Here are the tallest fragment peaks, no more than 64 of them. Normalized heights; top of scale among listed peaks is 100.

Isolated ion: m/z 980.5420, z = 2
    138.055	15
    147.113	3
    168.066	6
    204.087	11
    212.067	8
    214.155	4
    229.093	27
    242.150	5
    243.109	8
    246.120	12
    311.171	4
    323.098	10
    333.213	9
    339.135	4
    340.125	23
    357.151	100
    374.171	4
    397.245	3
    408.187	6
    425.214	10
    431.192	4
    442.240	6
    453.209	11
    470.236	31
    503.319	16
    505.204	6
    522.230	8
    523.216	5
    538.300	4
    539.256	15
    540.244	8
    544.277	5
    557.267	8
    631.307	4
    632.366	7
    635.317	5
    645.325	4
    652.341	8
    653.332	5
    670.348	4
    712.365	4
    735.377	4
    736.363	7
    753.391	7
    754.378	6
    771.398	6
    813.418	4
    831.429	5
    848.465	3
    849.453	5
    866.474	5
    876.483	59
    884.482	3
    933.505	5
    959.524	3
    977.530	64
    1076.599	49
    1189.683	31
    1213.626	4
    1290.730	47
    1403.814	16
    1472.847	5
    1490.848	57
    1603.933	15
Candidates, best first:
#1 NNQISLTLVTPFEGLSVK: very strong
Elemental formula: C88H146N22O28 | Calculated mass: 1959.0677 Da | Precursor error: +0.9 ppm | Explained intensity: 82% | Cleavages seen: 13 of 17 | Protein's organism: Psylliodes chrysocephalus | Neutral mass: 1959.069 Da | Order not fixed by the main ion series: P11-F12, G14-L15, S16-V17
Labelled peaks:
    138.055	15 (unassigned)
    147.113	3 (y1+)
    168.066	6 (unassigned)
    204.087	11 (unassigned)
    212.067	8 (b2-NH3+)
    214.155	4 (internal QI-CO)
    229.093	27 (b2+)
    242.150	5 (internal QI)
    243.109	8 (internal NQ)
    246.120	12 (unassigned)
    311.171	4 (unassigned)
    323.098	10 (unassigned)
    333.213	9 (y3+)
    339.135	4 (unassigned)
    340.125	23 (b3-NH3+)
    357.151	100 (b3+)
    374.171	4 (internal PFE)
    397.245	3 (unassigned)
    408.187	6 (unassigned)
    425.214	10 (unassigned)
    431.192	4 (internal PFEG)
    442.240	6 (a4+)
    453.209	11 (b4-NH3+)
    470.236	31 (b4+)
    503.319	16 (y5+)
    505.204	6 (unassigned)
    522.230	8 (unassigned)
    523.216	5 (unassigned)
    538.300	4 (unassigned)
    539.256	15 (b5-H2O+)
    540.244	8 (b5-NH3+)
    544.277	5 (internal PFEGL)
    557.267	8 (b5+)
    631.307	4 (internal PFEGLS)
    632.366	7 (y6+)
    635.317	5 (unassigned)
    645.325	4 (unassigned)
    652.341	8 (b6-H2O+)
    653.332	5 (b6-NH3+)
    670.348	4 (b6+)
    712.365	4 (unassigned)
    735.377	4 (unassigned)
    736.363	7 (unassigned)
    753.391	7 (b7-H2O+)
    754.378	6 (b7-NH3+)
    771.398	6 (b7+)
    813.418	4 (unassigned)
    831.429	5 (unassigned)
    848.465	3 (unassigned)
    849.453	5 (unassigned)
    866.474	5 (b8-H2O+)
    876.483	59 (y8+)
    884.482	3 (b8+)
    933.505	5 (unassigned)
    959.524	3 (y9-H2O+)
    977.530	64 (y9+)
    1076.599	49 (y10+)
    1189.683	31 (y11+)
    1213.626	4 (unassigned)
    1290.730	47 (y12+)
    1403.814	16 (y13+)
    1472.847	5 (y14-H2O+)
    1490.848	57 (y14+)
    1603.933	15 (y15+)

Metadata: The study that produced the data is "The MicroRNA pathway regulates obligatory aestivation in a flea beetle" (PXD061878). Biological source: Psylliodes chrysocephalus. Sample conditions: material: whole body, adult females (pool of 4). enzyme=trypsin. Instrument and fragmentation method: Q Exactive, HCD.